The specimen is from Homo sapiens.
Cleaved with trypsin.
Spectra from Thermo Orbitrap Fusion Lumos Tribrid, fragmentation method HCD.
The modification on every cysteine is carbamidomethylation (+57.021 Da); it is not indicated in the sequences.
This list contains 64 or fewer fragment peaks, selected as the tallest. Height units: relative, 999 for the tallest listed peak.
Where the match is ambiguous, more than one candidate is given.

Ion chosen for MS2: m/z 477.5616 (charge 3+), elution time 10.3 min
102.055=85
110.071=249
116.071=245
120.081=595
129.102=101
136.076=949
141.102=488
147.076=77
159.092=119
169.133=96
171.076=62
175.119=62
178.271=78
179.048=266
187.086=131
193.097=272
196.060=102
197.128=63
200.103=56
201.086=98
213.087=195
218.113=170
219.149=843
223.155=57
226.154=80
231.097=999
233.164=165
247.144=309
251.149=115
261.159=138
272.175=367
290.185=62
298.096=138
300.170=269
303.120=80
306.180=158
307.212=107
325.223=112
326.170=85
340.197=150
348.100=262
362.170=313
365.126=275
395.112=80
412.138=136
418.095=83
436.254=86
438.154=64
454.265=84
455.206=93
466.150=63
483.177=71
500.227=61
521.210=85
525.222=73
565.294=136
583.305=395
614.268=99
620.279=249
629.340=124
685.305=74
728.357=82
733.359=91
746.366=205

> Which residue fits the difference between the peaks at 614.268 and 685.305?
Here the gap is 71.037, a match for alanine (A) with its residue mass of 71.037.

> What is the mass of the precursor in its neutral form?
1429.663 Da [(m/z − 1.00728) × 3].

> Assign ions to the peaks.
y3 (340.197); y4 (500.227); y5 (614.268); y6 (685.305); b2 (226.154); b3 (325.223); b4 (454.265); b5 (583.305); b6 (746.366); b3-H2O (307.212); b4-H2O (436.254); b5-H2O (565.294); b6-H2O (728.357); internal PVE (326.170); internal NCH (412.138); internal ANCH (483.177); internal NCHL (525.222); immonium E (102.055); immonium H (110.071); immonium Y (136.076)

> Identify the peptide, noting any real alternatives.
{"KPVEEYANCHLA": "99%"}